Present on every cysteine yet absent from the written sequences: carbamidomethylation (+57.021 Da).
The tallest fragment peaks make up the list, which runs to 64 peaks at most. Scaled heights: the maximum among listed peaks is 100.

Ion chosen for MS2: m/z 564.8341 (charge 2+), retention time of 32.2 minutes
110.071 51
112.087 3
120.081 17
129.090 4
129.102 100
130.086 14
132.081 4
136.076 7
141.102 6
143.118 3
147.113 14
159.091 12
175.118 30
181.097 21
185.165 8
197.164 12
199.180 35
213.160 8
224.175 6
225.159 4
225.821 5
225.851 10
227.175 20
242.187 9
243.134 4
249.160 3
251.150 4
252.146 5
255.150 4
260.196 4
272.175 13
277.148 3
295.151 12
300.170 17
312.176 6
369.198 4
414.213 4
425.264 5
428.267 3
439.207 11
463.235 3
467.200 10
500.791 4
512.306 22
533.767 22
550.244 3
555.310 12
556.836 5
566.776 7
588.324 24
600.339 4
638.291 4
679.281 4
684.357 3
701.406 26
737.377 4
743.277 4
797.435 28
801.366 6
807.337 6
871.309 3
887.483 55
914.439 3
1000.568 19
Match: KLWIYLHR, very high
PTMs: none | Formula: C56H85N15O10 | Cleavages seen: 7 of 7 | Protein match: Nuclear factor related to kappa-B-binding protein (NFRKB, Q6P4R8) | Location: 645-652 | Taxon: Homo sapiens | Neutral mass: 1127.654 Da | Stretches of unproven order: none
Peak assignments:
175.118 y1
312.176 y2
425.264 y3
588.324 y4
701.406 y5
887.483 y6
1000.568 y7
500.791 y7^2+
242.187 b2
428.267 b3
295.151 y2-NH3
224.175 b2-H2O
225.159 b2-NH3
414.213 int YLH
463.235 int WIY
110.071 Imm-H
112.087 Imm-R-NH3
136.076 Imm-Y
159.091 Imm-W

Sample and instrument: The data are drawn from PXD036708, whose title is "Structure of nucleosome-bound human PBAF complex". The sample under study is from Homo sapiens. Cleaved with trypsin. The instrument in this experiment was Q Exactive; ions were fragmented by HCD.